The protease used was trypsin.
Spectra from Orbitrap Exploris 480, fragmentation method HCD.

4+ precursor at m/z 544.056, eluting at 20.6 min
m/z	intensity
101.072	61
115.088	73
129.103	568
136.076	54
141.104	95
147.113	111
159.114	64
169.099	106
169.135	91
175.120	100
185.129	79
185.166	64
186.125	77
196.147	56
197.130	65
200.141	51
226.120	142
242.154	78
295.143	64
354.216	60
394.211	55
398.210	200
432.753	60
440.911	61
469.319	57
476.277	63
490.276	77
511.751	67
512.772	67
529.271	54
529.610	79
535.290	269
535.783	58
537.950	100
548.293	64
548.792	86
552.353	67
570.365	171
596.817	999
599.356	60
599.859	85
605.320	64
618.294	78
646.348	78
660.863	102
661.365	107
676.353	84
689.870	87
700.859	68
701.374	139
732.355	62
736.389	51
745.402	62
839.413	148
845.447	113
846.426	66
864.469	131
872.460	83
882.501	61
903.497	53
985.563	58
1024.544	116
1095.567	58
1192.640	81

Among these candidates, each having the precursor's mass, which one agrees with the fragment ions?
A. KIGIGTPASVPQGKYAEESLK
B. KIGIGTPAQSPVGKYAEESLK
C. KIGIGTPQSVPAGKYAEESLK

KIGIGTPQSVPAGKYAEESLK (C). Matches (b and y ions) = 10 for A, 10 for B and 18 for C.

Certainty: almost certain, 99%
Marked peaks: 147.113 -> y1, 476.277 -> y4, 605.320 -> y5, 676.353 -> y6, 839.413 -> y7, 1024.544 -> y9, 512.772 -> y9^2, 1095.567 -> y10, 548.293 -> y10^2, 1192.640 -> y11, 596.817 -> y11^2, 398.210 -> y11^3, 646.348 -> y12^2, 689.870 -> y13^2, 535.290 -> y15^3, 469.319 -> b5, 570.365 -> b6, 882.501 -> b9, 129.103 -> y1-H2O, 872.460 -> y17-H2O^2, 141.104 -> b3-H2O^2, 552.353 -> b6-H2O, 432.753 -> b9-H2O^2, 169.099 -> PA internal, 169.135 -> VP-CO internal, 186.125 -> GK internal, 197.130 -> VP internal, 226.120 -> PQ internal, 354.216 -> PAGK internal, 101.072 -> immonium Q, 136.076 -> immonium Y, 548.792 -> y10^2 M+1